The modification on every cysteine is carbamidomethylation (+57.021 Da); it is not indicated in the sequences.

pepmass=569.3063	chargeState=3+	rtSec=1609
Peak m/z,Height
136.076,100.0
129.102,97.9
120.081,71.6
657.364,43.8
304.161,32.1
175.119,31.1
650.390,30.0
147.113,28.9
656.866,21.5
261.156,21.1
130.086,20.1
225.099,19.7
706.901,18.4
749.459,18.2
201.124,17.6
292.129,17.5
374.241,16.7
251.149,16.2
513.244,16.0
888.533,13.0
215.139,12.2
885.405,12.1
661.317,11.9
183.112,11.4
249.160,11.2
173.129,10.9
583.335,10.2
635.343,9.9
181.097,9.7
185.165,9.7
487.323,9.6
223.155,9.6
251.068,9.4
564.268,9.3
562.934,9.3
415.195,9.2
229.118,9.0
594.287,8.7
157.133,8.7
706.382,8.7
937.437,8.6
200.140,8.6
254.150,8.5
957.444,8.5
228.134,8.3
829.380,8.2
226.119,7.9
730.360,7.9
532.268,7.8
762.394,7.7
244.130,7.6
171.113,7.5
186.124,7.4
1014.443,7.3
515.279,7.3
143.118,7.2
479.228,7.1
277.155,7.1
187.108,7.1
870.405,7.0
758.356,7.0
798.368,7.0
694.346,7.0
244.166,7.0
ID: SHKEFEAQVYILNK
Posterior probability: 90%
Modified residues: none | Elemental formula: C78H120N20O23 | Calculated mass: 1704.8835 Da | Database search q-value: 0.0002 | Protein match: Elongation factor Tu (PMEA_00002733, A0AAU9WCM2) | Protein positions: 316-329 | Measured neutral mass: 1704.897 Da
Ion assignments: 136.076 Imm-Y, 129.102 y1-H2O, 120.081 Imm-F, 650.390 y5, 147.113 y1, 261.156 y2, 130.086 y1-NH3, 225.099 b2, 749.459 y6, 374.241 y3, 487.323 y4, 415.195 b7 2+, 957.444 b8, 829.380 b7, 244.130 y2-NH3, 479.228 b8 2+, 758.356 b6, 244.166 y4 2+

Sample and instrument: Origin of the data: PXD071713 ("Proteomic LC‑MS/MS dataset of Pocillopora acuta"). The sample was taken from Pocillopora acuta. The sample: material: whole larvae (pool of 10); time: stage 4 settler. Protein digestion was performed with trypsin. MS/MS on Q Exactive HF, fragmentation by HCD.